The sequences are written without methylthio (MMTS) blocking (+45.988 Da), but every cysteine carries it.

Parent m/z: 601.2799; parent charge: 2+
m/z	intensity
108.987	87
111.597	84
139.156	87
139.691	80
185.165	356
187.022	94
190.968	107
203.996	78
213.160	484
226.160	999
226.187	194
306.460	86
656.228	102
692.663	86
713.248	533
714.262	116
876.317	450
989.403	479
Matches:
1) LVIYGGMSGCR [90%]
Formula: C50H84N14O14S3
Monoisotopic mass: 1200.5454 Da
Intensity explained: 53%
Backbone bonds with an ion: 4 of 10
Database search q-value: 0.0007
Taxon: Homo sapiens
Order taken from the database: L1-V2, G6-R11
Annotation: 185.165 (a2); 213.160 (b2); 656.228 (y6); 713.248 (y7); 876.317 (y8); 989.403 (y9)

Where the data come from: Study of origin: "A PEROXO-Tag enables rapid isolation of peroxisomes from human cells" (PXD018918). Origin (species): Homo sapiens. Conditions of this sample: strain: HEK293T; material: whole-cell lysate; extract: none (whole-cell digest); pool: Control-PEROXO and HA-PEROXO cells combined, high pH fractionated. Digestion enzyme: trypsin. Data acquired on Q Exactive HF-X.